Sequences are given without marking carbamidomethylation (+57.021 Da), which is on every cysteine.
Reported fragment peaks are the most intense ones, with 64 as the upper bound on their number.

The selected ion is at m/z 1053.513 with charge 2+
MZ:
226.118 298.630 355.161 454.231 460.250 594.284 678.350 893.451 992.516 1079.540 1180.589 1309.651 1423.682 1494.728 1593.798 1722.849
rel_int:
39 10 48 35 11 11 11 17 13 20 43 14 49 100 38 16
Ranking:
* GTPQEVANETSVNTAFGVER: confident, 99%
Modified residues: none
Formula: C88H140N26O34
Explained intensity: 98%
Neutral mass: 2105.011 Da
Residues whose order the peaks leave open: G1-Q4, N13-T14, A15-F16, G17-R20
Fragment assignments: 1494.728 [y14] | 1423.682 [y13] | 355.161 [PQE internal] | 1180.589 [y11] | 226.118 [PQ internal] | 1593.798 [y15] | 454.231 [PQEV internal] | 1079.540 [y10] | 893.451 [y8] | 1722.849 [y16] | 1309.651 [y12] | 992.516 [y9] | 460.250 [y4] | 678.350 [y6] | 594.284 [b6-H2O]

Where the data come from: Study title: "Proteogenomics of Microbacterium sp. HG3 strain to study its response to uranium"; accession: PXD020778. The origin of the sample is Microbacterium sp. Recorded for this sample: strain: HG3. Protease used: trypsin. The instrument used was Q Exactive HF.